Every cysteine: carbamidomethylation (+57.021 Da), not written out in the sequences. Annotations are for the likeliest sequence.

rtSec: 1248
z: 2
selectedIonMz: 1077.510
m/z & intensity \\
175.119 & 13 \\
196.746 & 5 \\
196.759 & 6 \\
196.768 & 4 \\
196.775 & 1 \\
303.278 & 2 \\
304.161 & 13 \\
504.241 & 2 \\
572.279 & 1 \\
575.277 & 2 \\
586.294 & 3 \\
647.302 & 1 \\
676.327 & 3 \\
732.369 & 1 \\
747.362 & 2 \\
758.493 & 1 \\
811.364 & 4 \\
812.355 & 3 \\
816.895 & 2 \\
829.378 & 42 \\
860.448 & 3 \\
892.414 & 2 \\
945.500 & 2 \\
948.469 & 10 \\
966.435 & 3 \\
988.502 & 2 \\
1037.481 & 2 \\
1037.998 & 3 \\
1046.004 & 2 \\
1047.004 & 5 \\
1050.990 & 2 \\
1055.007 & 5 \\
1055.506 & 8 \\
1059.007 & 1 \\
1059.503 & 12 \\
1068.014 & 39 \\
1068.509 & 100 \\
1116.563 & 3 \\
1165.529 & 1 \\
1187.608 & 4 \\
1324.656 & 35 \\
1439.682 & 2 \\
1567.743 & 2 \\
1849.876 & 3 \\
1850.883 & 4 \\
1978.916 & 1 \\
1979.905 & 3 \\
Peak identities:
175.119 y1+
304.161 y2+
504.241 y4+
575.277 y5+
676.327 y6+
747.362 y7+
860.448 y8+
988.502 y9+
1116.563 y10+
1187.608 y11+
1324.656 y12+
1439.682 y13+
1567.743 y14+
948.469 y17++
586.294 b5+
829.378 b7+
966.435 b8+
1037.481 b9+
1165.529 b10+
647.302 b11++
1849.876 b17+
1978.916 b18+
811.364 b7-H2O+
812.355 b7-NH3+
816.895 b15-NH3++
1068.014 parent-H2O++
1068.509 parent-NH3++
1850.883 b17+ 13C
1979.905 b18+ 13C
Top hit: QEATRQDHAQQLATAAEER isolated at M+1
Reliability: 0.90
Theoretical neutral mass: 2152.0257 Da; Share of listed intensity explained: 83%; Protein: Nuclear mitotic apparatus protein 1 (NUMA1, Q14980); Protein positions: 574-592; Taxon: Homo sapiens; Order not shown by the fragments: Q1-E2, A3-R5, A16-E17

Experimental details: This one is from Homo sapiens. Conditions of this sample: strain: HEK293; material: cells; extract: total proteome; method: SILAC labelling; fraction: 07. The digesting enzyme was trypsin. Fragmentation method: HCD.